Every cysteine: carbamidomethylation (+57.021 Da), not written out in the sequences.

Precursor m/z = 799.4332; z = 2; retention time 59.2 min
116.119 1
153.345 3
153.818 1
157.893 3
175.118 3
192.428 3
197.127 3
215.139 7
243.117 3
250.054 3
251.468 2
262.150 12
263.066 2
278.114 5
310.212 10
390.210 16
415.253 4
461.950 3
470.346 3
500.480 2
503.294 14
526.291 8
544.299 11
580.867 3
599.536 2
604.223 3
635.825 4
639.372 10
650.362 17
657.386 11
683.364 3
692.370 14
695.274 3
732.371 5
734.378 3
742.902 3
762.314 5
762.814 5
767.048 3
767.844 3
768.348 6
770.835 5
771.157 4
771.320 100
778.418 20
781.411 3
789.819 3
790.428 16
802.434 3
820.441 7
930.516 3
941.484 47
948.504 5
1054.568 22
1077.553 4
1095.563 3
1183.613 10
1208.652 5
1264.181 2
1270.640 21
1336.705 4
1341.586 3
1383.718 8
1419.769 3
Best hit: LTLSEIYQFLQSR
Confidence: secure
Formula: C73H116N18O22
Bond coverage: 12 of 12
Order not fixed by the main ion series: none
Explained peaks: y1 175.12 | b2-H2O 197.13 | b2 215.14 | y2 262.15 | b3-H2O 310.21 | y3 390.21 | b4 415.25 | y4 503.29 | b5-H2O 526.29 | b5 544.30 | y10++ 635.83 | b6-H2O 639.37 | y5 650.36 | b6 657.39 | y11-H2O++ 683.36 | y11++ 692.37 | y12-NH3++ 734.38 | y12++ 742.90 | y6 778.42 | precursor-H2O++ 790.43 | b7-H2O 802.43 | b7 820.44 | y7 941.48 | b8 948.50 | y8 1054.57 | b9-H2O 1077.55 | b9 1095.56 | y9 1183.61 | b10 1208.65 | y10 1270.64 | b11 1336.71 | y11 1383.72

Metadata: Sample conditions: run type: standard. Dissociation method: HCD. These are synthetic peptides, not a digest.